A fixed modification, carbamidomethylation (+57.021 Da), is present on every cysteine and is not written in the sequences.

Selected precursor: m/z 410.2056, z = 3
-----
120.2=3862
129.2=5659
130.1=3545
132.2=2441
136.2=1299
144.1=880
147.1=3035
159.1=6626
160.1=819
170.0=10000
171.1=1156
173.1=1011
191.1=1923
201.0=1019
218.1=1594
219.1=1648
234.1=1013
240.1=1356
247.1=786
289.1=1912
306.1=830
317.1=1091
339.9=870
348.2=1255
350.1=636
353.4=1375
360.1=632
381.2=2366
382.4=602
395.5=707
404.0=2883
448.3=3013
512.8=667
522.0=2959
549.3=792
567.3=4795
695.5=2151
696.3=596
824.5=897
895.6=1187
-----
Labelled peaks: 147.1 [y1 +K], 218.1 [y2 +A], 381.2 [y3 +Y], 191.1 [y3²⁺], 567.3 [y5 +GE], 695.5 [y6 +K], 824.5 [y7 +E], 895.6 [y8 +A], 448.3 [y8²⁺], 522.0 [y9²⁺ +F], 360.1 [b6²⁺], 129.2 [y1-H2O], 549.3 [y5-H2O], 512.8 [y9-H2O²⁺], 306.1 [a2], 348.2 [y6²⁺ or y9³⁺], 120.2 [immonium F], 136.2 [immonium Y], 159.1 [immonium W], 382.4 [y3 iso1], 696.3 [y6 iso1]
Candidate: WFAEKGEYAK
Chance of being right: 99%
Close rivals: none close
Modifications: none
Calculated mass: 1227.5924 Da
Matched intensity: 57%
Bonds covered: 9 of 9
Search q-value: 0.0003
Protein match: Small ribosomal subunit protein uS3 (rpsC, A0A1S1P4Z3)
Taxon: Methylorubrum extorquens

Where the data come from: Sample organism: Methylorubrum extorquens PA1. Recorded for this sample: strain: PA1; material: bacterial cells. The proteins had been digested by trypsin. Fragmentation: HCD; instrument: Orbitrap Fusion. Fragments were measured at unit resolution, so match them within 0.5 m/z.